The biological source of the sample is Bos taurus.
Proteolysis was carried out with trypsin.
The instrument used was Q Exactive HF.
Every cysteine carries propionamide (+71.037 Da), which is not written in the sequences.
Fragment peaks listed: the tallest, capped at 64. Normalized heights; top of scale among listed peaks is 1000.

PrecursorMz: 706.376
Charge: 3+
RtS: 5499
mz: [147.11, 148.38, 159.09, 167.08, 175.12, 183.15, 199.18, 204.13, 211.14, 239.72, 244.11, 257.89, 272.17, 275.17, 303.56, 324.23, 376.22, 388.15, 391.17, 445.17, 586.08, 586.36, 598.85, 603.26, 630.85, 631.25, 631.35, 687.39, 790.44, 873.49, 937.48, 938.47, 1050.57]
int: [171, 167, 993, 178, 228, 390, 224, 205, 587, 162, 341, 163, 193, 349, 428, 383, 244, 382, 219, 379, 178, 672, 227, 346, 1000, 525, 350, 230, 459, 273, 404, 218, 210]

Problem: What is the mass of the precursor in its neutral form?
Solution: 2116.106 Da, calculated as (m/z − 1.00728) × 3.

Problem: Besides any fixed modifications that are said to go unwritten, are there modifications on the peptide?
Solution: Yes (cyclisation to pyroglutamate on the N-terminus and oxidation on M11).

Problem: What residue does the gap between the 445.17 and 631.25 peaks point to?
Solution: It works out to 186.08, which fits tryptophan (W) (residue mass 186.08).

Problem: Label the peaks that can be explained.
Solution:
147.11	y1 +K
204.13	y2 +G
275.17	y3 +A
376.22	y4 +T
586.36	y6 +PL
790.44	y8 +GF
937.48	y9 +M[+15.9949]
1050.57	y10 +L
630.85	y12(2+) +PL
687.39	y13(2+) +L
388.15	b3 +[-17.0265]-QEF
445.17	b4 +G
631.25	b5 +W
873.49	y9-CH4SO
598.85	y12-CH4SO(2+)
603.26	a5
183.15	LP-CO internal
211.14	LP internal
244.11	GW internal
324.23	ILP internal
159.09	immonium W

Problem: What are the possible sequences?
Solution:
1) [-17.0265]-QEFGWILPLLM[+15.9949]GFPLTAGK - 99%

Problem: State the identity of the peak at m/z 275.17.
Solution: The ion y3 gives the peak at m/z 275.17; it corresponds to the last 3 residues (AGK), charge 1+.